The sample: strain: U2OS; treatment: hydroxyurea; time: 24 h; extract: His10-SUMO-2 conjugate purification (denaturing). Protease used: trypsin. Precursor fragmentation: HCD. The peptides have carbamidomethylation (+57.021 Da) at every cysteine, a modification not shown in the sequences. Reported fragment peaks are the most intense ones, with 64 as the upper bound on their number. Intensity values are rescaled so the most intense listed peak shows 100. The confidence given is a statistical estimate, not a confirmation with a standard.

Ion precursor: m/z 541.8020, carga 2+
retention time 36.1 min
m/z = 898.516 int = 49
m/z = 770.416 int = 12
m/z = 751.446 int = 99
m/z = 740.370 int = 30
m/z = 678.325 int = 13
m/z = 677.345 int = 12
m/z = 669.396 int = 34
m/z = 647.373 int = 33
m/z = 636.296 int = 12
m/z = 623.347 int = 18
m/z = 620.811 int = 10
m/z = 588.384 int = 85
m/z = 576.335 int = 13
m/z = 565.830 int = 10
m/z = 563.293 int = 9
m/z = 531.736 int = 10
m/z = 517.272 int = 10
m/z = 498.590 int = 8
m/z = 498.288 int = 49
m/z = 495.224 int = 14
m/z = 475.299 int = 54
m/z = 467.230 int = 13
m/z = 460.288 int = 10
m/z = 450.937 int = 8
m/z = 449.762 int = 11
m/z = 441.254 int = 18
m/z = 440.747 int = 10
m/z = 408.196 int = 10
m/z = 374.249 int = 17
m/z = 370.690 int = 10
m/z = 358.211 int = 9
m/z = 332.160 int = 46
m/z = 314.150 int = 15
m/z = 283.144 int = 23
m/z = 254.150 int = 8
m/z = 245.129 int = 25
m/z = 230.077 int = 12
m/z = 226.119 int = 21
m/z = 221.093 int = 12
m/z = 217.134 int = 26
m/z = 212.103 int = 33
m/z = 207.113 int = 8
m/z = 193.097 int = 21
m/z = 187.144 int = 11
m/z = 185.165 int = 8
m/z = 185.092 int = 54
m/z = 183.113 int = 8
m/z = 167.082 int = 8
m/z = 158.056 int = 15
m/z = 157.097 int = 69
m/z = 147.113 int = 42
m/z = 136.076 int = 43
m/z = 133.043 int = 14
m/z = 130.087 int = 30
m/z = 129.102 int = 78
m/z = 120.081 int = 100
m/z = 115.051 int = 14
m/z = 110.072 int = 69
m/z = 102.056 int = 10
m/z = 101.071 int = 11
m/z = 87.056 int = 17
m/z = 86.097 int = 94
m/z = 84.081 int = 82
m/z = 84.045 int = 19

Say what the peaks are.
imm. K-NH3 (84.081) | imm. L/I (86.097) | imm. F (120.081) | y1-H2O (129.102) | y1-NH3 (130.087) | imm. Y (136.076) | y1 (147.113) | a2 (157.097) | b2-H2O (167.082) | b2 (185.092) | int(PF-CO) (217.134) | int(PF) (245.129) | b3-H2O (314.150) | b3 (332.160) | y3 (374.249) | y7²⁺ (449.762) | a4 (467.230) | y4 (475.299) | b4 (495.224) | y8²⁺ (498.288) | y5 (588.384) | y6 (751.446) | y7 (898.516)

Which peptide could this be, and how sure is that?
SPFYLTARK [high]

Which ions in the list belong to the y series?
y1, y3, y4, y5, y6, y7 and y8.

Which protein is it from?
Uncharacterized protein KIAA1958 (KIAA1958, Q8N8K9), residues 650 to 658.

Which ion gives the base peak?
The ion imm. F accounts for m/z 120.081: the immonium ion of phenylalanine.